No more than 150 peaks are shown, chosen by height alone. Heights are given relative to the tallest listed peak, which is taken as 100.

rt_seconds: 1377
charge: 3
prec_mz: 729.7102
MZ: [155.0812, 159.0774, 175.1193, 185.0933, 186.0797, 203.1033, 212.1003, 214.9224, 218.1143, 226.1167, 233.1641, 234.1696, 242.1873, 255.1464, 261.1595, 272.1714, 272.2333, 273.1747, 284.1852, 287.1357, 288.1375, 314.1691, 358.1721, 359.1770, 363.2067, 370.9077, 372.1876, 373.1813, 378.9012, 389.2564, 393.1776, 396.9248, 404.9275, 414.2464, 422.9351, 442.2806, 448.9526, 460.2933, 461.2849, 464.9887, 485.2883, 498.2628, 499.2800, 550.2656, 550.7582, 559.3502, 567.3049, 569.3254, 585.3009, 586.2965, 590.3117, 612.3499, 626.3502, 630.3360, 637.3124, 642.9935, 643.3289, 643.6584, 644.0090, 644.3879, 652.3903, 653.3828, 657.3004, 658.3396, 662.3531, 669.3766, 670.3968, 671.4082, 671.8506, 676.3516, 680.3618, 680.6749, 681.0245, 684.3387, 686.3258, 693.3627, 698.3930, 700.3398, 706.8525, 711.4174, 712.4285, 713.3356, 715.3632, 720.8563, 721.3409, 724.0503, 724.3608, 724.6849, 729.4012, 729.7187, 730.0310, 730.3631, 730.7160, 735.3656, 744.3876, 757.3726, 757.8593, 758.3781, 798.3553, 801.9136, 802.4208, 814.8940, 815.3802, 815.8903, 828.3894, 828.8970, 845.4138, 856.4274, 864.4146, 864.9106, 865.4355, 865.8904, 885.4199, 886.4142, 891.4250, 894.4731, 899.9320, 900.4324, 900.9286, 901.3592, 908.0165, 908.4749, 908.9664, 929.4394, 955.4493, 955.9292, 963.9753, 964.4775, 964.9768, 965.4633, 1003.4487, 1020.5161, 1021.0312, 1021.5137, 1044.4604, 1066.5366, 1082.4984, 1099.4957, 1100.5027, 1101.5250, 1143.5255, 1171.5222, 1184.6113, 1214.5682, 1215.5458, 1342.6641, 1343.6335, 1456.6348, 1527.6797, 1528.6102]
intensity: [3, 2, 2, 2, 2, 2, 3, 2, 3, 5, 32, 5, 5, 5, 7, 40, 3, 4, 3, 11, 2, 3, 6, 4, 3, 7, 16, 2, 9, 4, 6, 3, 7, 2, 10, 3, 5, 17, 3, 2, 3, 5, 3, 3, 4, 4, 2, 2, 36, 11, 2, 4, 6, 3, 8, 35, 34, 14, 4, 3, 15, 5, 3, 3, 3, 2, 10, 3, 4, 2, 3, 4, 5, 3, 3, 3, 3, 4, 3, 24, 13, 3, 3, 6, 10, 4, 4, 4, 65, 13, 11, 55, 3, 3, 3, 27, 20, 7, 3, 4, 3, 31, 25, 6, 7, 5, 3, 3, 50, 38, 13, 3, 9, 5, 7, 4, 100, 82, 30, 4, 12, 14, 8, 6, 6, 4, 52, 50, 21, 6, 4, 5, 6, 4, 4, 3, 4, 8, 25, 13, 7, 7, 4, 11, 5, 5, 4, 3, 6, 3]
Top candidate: FLKAVDTNRASVGQDSPEPR, 0.99
Elemental formula: C93H151N29O32
Monoisotopic mass: 2186.1080 Da
Precursor mass error: +0.4 ppm
Taxon: Homo sapiens
Neutral mass: 2186.109 Da
Explained peaks:
899.9320,y17^2
900.4324,y17^2+i
963.9753,y18^2
864.4146,y16^2
964.4775,y18^2+i
272.1714,y2
864.9106,y16^2+i
585.3009,y5
642.9935,y18^3
643.3289,y18^3+i
233.1641,a2
814.8940,y15^2
900.9286,y17^2+2i
757.3726,y14^2
964.9768,y18^2+2i
460.2933,b4
372.1876,internal SVGQ
643.6584,y18^3+2i
729.7187,p^3
586.2965,y5+i
885.4199,y8
261.1595,b2
891.4250,y17-NH3^2
828.3894,y7
955.4493,y18-NH3^2
965.4633,y18^2+3i
1021.0312,y19^2+i
886.4142,y8+i
498.2628,y4
234.1696,a2+i
1020.5161,y19^2
242.1873,internal LK
255.1464,y2-NH3
1342.6641,b13-NH3
700.3398,y6
273.1747,y2+i
559.3502,b5
724.0503,p-NH3^3
671.8506,b13-NH3^2
801.9136,b15^2
389.2564,b3
706.8525,y13^2
802.4208,b15^2+i
744.3876,b14^2
442.2806,b4-H2O
680.3618,b13^2
845.4138,b16^2
414.2464,internal RASV
185.0933,internal SP
175.1193,y1
159.0774,internal AS
567.3049,y5-H2O

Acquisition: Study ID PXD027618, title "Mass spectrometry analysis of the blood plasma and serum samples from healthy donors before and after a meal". Derived from Homo sapiens. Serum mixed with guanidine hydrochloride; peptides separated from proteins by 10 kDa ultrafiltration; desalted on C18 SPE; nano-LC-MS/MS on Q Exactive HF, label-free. Conditions of this sample: material: blood serum; clinical group: healthy; extract: endogenous peptides (below 10 kDa ultrafiltrate, C18 desalted). Peptides analyzed as is, no protease digest. Run on Q Exactive HF.